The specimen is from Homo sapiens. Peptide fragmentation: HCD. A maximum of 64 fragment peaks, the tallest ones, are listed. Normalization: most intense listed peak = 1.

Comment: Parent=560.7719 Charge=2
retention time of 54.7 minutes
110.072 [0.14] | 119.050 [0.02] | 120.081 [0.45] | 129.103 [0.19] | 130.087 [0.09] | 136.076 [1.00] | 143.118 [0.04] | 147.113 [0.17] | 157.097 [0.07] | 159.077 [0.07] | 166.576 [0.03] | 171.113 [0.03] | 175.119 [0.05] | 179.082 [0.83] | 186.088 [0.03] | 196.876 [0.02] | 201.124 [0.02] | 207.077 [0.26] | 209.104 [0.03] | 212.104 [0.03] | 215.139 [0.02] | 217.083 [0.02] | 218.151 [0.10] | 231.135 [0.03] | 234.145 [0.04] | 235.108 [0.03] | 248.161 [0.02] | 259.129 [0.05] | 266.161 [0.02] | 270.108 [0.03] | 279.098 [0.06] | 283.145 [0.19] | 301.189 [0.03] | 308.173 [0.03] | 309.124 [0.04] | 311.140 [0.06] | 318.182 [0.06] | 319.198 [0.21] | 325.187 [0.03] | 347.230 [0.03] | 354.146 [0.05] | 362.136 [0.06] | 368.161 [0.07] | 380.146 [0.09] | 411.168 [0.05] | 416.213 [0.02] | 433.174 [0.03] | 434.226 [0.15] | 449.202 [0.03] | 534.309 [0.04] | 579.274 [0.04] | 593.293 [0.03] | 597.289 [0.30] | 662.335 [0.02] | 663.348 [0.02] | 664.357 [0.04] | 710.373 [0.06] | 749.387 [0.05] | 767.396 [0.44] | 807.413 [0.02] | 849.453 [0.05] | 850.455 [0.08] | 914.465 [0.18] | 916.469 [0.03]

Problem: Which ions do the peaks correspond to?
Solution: 147.113 = y1, 218.151 = y2, 319.198 = y3, 434.226 = y4, 597.289 = y5, 710.373 = y6, 767.396 = y7, 914.465 = y8, 207.077 = b1, 354.146 = b2, 411.168 = b3, 129.103 = y1-H2O, 130.087 = y1-NH3, 201.124 = y2-NH3, 301.189 = y3-H2O, 416.213 = y4-H2O, 209.104 = y4-NH3(2+), 579.274 = y5-H2O, 749.387 = y7-H2O, 179.082 = a1, 143.118 = GI-CO internal, 171.113 = GI internal, 217.083 = DT internal, 279.098 = YD internal, 318.182 = FGI internal, 362.136 = YDT-H2O internal, 380.146 = YDT internal, 449.202 = GIYD internal, 120.081 = imm. F, 136.076 = imm. Y

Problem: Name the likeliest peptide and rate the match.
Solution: (+43.01)-YFGIYDTAK 99%

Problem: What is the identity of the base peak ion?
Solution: That peak, m/z 136.076, is imm. Y: the immonium ion of tyrosine.

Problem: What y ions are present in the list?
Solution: y1, y2, y3, y4, y5, y6, y7 and y8.

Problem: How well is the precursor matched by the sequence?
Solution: The calculated value is m/z 560.7691, and the resulting error is +5.0 ppm.